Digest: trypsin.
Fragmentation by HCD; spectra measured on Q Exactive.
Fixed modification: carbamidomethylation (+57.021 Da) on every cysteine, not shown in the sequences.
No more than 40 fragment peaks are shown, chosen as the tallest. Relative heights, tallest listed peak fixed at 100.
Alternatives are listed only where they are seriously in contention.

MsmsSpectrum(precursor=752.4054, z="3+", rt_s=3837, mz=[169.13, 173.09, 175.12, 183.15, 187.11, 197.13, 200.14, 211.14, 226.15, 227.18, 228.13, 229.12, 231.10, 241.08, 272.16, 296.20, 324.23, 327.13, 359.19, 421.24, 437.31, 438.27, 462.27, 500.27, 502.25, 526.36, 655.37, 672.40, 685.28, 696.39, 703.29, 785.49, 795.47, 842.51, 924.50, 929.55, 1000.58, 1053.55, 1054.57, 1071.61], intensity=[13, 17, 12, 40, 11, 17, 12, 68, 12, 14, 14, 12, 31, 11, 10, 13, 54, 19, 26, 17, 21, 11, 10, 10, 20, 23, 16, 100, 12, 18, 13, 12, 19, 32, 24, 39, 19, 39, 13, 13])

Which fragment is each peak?
y1 +R 175.12, y4 +SVT 462.27, y6 +PL 672.40, y7 +I 785.49, y8 +G 842.51, y9 +S 929.55, y10 +A 1000.58, y11 +A 1071.61, b4 500.27, b6 +PV 696.39, b7 +V 795.47, b8 +E 924.50, b9 +E 1053.55, y6-NH3 655.37, int(PV-CO) 169.13, int(IP-CO) 183.15, int(SV) 187.11, int(PV) 197.13, int(IP) 211.14, int(VE) 229.12, int(PVV) 296.20, int(IPL) 324.23

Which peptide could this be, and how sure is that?
KIEEPVVEEMAASGIPLSVTR
Estimated confidence: very high, 99%

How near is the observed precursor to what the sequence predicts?
The theoretical m/z is 752.4032, which gives an error of +2.9 ppm.

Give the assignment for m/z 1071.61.
Assignment for m/z 1071.61: y11, i.e. the last 11 residues (AASGIPLSVTR), charge 1+.

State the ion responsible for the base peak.
At m/z 672.40: y6, corresponding to the last 6 residues (PLSVTR), charge 1+.